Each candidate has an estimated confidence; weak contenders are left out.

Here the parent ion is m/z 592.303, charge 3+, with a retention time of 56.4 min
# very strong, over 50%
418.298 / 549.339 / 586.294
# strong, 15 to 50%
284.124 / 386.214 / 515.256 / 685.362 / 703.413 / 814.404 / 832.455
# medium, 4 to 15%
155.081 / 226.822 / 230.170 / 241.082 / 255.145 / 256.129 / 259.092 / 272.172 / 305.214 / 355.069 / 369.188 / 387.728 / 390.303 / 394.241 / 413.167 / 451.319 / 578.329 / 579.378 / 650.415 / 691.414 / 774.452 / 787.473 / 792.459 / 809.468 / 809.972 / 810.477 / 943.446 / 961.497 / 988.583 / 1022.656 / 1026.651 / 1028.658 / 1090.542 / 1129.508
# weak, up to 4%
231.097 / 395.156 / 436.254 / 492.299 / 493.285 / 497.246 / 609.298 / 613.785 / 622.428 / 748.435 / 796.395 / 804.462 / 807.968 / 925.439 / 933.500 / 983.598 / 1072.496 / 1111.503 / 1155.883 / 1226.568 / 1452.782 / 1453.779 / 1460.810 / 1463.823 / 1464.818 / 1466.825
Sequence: [+304.2071]-LMPGEEEVAENPR (near certain, 99%)
PTMs: a TMTpro tag on the N-terminus | Molecular formula: C69[13C]7H124N18[15N]2O26S | Intensity explained: 72% | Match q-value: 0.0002 | Measured neutral mass: 1773.887 Da
Identified fragments:
549.34 b2
586.29 y5
418.30 b1
685.36 y6
284.12 PGE internal
515.26 y4
832.46 b5
814.40 y7
703.41 b4
386.21 y3
255.15 y2-NH3
272.17 y2
413.17 PGEE internal
943.45 y8
390.30 a1
259.09 EE internal
155.08 PG internal
305.21 cleaved tag
961.50 b6
1090.54 b7
241.08 EE-H2O internal
369.19 y3-NH3
1129.51 y10
796.40 y7-H2O
804.46 a5
497.25 y4-H2O
925.44 y8-H2O
231.10 EE-CO internal
1072.50 y9
613.79 y11++
1111.50 y10-H2O
933.50 a6
1226.57 y11
Another precursor seems to contribute: [+304.2071]-MAALTPVHAQK[+304.2071] [z=3] - y1 451.32, b3 578.33, y2 579.38, y3 650.42, b4 691.41, y4 787.47, b5 792.46, y6 983.60, b7 988.58

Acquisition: Digestion was done with trypsin. Spectra from Orbitrap Fusion Lumos.